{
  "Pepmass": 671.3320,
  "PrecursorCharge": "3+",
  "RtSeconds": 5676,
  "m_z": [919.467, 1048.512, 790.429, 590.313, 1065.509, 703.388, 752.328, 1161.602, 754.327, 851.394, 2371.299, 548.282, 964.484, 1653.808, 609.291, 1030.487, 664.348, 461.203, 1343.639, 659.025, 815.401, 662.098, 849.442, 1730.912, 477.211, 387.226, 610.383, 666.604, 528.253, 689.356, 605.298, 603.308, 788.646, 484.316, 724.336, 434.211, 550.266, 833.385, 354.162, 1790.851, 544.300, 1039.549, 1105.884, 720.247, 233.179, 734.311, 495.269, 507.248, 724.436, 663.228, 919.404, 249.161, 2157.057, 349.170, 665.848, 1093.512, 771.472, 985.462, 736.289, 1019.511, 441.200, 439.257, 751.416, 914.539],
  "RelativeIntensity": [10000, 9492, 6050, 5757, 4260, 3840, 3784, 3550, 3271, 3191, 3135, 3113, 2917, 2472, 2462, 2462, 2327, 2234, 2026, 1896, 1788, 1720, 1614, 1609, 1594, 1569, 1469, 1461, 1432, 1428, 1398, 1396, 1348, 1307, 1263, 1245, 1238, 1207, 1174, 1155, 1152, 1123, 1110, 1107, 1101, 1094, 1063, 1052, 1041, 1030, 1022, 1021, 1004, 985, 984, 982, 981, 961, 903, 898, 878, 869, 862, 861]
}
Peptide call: FLESQM[Oxidation]VIEESILQSDK, confident, 99%
PTMs: oxidation on M6
Formula: C87H142N20O32S
Backbone bonds with an ion: 9 of 16
Protein: Guanylate-binding protein 6 (GBP6, Q6ZN66)
Species: Homo sapiens
Fragment annotation: 349.170 -> y3, 590.313 -> y5, 605.298 -> b5, 703.388 -> y6, 724.336 -> a6, 734.311 -> b6-H2O, 752.328 -> b6, 790.429 -> y7, 833.385 -> b7-H2O, 851.394 -> b7, 919.467 -> y8, 964.484 -> b8, 1030.487 -> y9-H2O, 1048.512 -> y9, 1093.512 -> b9, 1161.602 -> y10

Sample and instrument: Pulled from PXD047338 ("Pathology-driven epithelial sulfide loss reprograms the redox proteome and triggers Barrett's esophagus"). The specimen is from Homo sapiens. The digesting enzyme was trypsin. Which instrument? timsTOF Pro 2.